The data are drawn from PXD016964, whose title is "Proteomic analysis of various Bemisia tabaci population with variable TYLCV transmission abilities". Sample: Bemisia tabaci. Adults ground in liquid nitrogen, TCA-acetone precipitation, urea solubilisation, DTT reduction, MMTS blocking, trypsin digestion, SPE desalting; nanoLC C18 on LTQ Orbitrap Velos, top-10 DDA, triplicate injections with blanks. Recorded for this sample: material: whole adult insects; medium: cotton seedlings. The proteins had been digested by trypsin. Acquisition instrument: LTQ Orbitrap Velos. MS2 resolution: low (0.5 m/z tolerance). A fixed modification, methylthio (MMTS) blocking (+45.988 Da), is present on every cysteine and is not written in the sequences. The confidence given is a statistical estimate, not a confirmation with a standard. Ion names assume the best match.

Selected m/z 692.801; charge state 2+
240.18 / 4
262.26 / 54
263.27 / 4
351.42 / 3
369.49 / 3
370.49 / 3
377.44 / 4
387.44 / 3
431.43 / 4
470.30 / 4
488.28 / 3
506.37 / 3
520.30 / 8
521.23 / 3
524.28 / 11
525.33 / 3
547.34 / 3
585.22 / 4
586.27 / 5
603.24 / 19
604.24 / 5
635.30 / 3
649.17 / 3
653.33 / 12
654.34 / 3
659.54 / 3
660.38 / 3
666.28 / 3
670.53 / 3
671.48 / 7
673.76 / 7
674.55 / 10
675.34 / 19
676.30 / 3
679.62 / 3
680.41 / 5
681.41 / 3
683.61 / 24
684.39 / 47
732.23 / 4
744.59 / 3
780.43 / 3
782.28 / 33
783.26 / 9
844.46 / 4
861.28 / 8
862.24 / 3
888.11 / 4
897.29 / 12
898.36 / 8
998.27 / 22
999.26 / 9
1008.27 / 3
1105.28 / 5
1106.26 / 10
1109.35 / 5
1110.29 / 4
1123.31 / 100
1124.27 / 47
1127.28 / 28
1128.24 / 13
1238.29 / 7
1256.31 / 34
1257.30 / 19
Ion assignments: 262.26 -> y2 | 524.28 -> y4 | 653.33 -> y5 | 782.28 -> y6 | 897.29 -> y7 | 998.27 -> y8 | 1127.28 -> y9 | 1256.31 -> y10 | 488.28 -> b4 | 603.24 -> b5 | 732.23 -> b6 | 861.28 -> b7 | 1008.27 -> b8 | 1123.31 -> b9 | 635.30 -> y5-H2O | 1109.35 -> y9-H2O | 1238.29 -> y10-H2O | 240.18 -> b2-H2O | 470.30 -> b4-H2O | 585.22 -> b5-H2O | 586.27 -> b5-NH3 | 1105.28 -> b9-H2O | 1106.26 -> b9-NH3 | 683.61 -> prec-H2O(2+) | 525.33 -> y4 isotope | 604.24 -> b5 isotope | 654.34 -> y5 isotope | 783.26 -> y6 isotope | 862.24 -> b7 isotope | 898.36 -> y7 isotope | 999.26 -> y8 isotope | 1124.27 -> b9 isotope | 1128.24 -> y9 isotope | 1257.30 -> y10 isotope
Assignment: KEETDEEFDSR
Match confidence: 90%
Modifications: none
Formula: C56H85N15O26
Explained intensity: 75%
Backbone bonds with an ion: 9 of 10
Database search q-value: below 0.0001
From protein: Cytochrome c oxidase subunit 5A, mitochondrial (BEMITA_LOCUS11841, A0A9P0F7X4)
Organism: Bemisia tabaci